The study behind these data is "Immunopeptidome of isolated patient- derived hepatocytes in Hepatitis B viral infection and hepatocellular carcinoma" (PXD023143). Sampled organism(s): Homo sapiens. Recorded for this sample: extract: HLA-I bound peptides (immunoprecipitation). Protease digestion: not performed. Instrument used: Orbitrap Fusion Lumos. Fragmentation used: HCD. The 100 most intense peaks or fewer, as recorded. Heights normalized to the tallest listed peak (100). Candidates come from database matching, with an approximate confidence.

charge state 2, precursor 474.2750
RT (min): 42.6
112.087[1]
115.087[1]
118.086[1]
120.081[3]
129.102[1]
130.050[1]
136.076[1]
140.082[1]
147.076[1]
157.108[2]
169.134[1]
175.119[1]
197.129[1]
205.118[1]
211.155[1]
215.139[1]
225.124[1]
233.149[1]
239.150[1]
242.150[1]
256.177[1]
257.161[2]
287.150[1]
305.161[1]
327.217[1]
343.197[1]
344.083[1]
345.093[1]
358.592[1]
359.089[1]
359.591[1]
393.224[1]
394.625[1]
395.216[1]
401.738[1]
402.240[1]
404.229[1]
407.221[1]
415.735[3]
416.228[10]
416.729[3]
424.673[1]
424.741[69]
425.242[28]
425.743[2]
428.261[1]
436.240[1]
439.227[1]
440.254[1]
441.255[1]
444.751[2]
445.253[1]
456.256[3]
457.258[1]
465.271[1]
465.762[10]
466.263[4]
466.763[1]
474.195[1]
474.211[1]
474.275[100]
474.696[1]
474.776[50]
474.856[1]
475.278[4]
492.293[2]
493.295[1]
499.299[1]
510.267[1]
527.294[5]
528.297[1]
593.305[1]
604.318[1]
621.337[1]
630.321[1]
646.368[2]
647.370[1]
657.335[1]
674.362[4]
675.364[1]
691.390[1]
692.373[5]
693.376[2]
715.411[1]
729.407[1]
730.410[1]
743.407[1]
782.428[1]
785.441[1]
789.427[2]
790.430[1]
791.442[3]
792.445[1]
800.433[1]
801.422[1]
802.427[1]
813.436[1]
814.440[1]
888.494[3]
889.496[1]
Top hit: unassigned